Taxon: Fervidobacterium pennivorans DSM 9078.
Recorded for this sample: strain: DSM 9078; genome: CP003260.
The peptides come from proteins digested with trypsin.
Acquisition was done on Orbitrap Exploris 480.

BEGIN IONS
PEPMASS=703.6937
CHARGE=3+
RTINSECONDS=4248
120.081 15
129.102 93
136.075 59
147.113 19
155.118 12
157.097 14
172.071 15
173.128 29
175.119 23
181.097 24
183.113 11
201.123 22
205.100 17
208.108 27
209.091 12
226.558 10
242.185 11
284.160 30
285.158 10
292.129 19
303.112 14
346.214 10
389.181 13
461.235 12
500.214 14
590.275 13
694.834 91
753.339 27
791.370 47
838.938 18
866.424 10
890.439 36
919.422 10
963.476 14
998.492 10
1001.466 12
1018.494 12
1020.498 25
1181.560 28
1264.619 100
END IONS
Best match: LSTMGNLKPFGPLYEN[+0.9840]AQK 0.75; LSTMGNLKPFGPLYENAQ[+0.9840]K 0.20
From protein: Glutamate dehydrogenase (Ferpe_1357, H9UD41) | Residues: 3-21
Ion assignments for the first candidate: Imm-F = 120.081; y1-H2O = 129.102; Imm-Y = 136.075; y1 = 147.113; int GN = 172.071; a2 = 173.128; b2-H2O = 183.113; b2 = 201.123; int LK = 242.185; b3-H2O = 284.160; int MGN = 303.112; y4 = 461.235; y5 = 590.275; y6 = 753.339; y15²⁺ = 838.938; y7 = 866.424; y8 = 963.476; y18²⁺ = 998.492; y9 = 1020.498; y11 = 1264.619